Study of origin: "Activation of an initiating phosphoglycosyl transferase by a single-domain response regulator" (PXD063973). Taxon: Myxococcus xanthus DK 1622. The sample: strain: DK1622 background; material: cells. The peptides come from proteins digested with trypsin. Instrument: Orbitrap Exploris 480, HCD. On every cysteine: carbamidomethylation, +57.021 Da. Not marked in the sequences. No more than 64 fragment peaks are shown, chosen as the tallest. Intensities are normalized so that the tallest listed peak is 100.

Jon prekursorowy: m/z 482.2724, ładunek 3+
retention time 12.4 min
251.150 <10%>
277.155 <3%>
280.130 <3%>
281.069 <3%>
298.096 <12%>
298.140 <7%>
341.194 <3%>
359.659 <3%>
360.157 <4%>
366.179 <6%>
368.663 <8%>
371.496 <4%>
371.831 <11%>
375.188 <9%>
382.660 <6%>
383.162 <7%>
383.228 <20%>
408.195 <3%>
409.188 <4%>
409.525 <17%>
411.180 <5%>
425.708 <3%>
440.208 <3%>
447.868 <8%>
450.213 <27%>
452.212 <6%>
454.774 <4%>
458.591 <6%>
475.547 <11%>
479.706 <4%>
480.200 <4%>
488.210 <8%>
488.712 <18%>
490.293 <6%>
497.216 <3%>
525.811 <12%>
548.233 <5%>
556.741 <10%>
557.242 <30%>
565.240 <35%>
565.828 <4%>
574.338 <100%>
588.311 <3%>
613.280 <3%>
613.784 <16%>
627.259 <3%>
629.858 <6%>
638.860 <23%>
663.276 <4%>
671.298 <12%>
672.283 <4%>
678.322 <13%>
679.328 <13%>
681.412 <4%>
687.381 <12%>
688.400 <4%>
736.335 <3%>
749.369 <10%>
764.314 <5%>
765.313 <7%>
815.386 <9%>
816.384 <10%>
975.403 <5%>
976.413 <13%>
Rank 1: APEPAAARPVAAPAR
Confidence: 99%
Also possible: none in contention
Formula: C63H105N21O18; Precursor mass error: +0.5 ppm; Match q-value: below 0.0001; Protein's organism: Myxococcus xanthus
Fragment assignments: [(454.77, "y9++"), (490.29, "y10++"), (525.81, "y11++"), (574.34, "y12++"), (383.23, "y12+++"), (638.86, "y13++"), (687.38, "y14++"), (458.59, "y14+++"), (298.14, "b3"), (565.83, "y12-NH3++"), (629.86, "y13-H2O++"), (280.13, "b3-H2O")]
Apparently also in the isolation window: TDLHCHLDGSMR (3+, m/z 481.21): y4 450.21, y5 565.24, b5 627.26, y6 678.32, b6 764.31, y7 815.39